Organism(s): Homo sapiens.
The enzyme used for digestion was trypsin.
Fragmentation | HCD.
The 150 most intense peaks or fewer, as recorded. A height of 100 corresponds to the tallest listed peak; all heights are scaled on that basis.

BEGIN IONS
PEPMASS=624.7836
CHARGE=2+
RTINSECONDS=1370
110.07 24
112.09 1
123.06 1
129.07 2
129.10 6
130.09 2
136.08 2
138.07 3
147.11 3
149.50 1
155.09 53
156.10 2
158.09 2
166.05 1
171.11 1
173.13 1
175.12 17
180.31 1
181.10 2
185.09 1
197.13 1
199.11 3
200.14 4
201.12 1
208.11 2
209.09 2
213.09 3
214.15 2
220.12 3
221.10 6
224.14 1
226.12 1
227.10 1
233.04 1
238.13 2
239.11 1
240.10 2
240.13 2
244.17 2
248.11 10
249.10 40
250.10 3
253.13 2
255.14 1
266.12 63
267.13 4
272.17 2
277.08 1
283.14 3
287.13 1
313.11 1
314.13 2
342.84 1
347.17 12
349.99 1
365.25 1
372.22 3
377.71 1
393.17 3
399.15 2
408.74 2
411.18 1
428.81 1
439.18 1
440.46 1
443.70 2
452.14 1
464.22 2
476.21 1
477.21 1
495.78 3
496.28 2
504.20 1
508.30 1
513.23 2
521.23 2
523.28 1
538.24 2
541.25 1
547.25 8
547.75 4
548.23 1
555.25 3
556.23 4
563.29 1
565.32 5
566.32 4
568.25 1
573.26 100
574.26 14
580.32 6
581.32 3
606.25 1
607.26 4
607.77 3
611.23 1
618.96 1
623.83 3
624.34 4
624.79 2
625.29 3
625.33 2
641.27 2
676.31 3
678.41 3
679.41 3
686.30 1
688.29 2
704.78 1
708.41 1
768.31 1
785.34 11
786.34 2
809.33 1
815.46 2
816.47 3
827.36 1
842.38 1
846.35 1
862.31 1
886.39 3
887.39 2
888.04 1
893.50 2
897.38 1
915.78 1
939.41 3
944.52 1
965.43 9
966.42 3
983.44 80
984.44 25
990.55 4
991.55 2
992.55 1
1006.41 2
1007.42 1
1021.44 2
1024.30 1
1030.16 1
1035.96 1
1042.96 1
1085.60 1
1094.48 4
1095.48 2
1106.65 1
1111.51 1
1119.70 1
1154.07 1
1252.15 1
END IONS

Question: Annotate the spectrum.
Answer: 110.07 (immonium H), 112.09 (immonium R-NH3), 158.09 (y1-NH3), 171.11 (int(PT-CO)), 175.12 (y1), 181.10 (int(PT-H2O)), 185.09 (int(PD-CO)), 199.11 (int(PT)), 209.09 (int(PE-H2O)), 213.09 (int(PD)), 226.12 (int(QP)), 227.10 (int(PE)), 238.13 (a2), 248.11 (b2-H2O), 249.10 (b2-NH3), 250.10 (b2-NH3 13C), 266.12 (b2), 267.13 (b2 13C), 287.13 (y5++), 314.13 (int(TPD)), 347.17 (y3), 393.17 (y7++), 399.15 (int(DPEG)), 411.18 (int(PTPD)), 439.18 (int(PDPE)), 443.70 (y8++), 464.22 (b4), 476.21 (y4), 547.25 (y10-H2O++), 547.75 (y10-H2O++ 13C), 555.25 (y5-H2O), 556.23 (y5-NH3), 573.26 (y5), 574.26 (y5 13C), 611.23 (int(PDPEGD)), 624.79 (p++), 625.29 (p++ 13C), 676.31 (b6), 688.29 (y6), 768.31 (y7-NH3), 785.34 (y7), 786.34 (y7 13C), 886.39 (y8), 887.39 (y8 13C), 965.43 (y9-H2O), 983.44 (y9), 984.44 (y9 13C), 1094.48 (y10-NH3), 1095.48 (y10-NH3 13C), 1111.51 (y10)

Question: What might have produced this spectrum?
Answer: HQPTPDPEGDR (very high)
Looks chimeric with: NSTQHLGPVHR, 2+, precursor 623.33. Ions: 508.30 (y4), 565.32 (y5), 568.25 (b5), 678.41 (y6), 815.46 (y7)